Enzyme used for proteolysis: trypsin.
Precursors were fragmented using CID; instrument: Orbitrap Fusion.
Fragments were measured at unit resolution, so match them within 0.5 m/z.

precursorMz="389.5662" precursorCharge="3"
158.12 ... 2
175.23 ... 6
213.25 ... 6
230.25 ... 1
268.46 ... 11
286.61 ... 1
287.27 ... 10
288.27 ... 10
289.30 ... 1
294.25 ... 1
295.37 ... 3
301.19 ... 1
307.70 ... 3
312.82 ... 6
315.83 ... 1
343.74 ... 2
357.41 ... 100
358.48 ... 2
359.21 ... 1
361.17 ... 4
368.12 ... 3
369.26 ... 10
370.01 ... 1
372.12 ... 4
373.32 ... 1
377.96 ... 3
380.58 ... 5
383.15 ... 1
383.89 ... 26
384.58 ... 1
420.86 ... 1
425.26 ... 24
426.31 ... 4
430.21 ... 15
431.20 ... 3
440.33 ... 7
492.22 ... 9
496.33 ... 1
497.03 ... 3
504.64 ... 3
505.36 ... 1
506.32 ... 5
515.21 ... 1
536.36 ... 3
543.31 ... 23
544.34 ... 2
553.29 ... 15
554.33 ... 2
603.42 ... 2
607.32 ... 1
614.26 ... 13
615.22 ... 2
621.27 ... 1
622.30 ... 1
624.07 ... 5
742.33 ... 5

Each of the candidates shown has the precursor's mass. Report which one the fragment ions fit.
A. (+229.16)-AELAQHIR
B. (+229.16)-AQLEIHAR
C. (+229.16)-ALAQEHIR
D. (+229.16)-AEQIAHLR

Select A ((+229.16)-AELAQHIR).

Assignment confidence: 99%
Fragment ions:
ion	m/z
precursor-18^3	383.89
y3	425.26
b3	543.31
y4	553.29
b2	430.21
b4	614.26
y6^2	369.26
b6^2	440.33
y1	175.23
y3^2	213.25
y5^2	312.82
b5	742.33
y3 M+1	426.31
b4^2	307.70
b7^2	497.03
b2 M+1	431.20
b3 M+1	544.34
b4 M+1	615.22
y4 M+1	554.33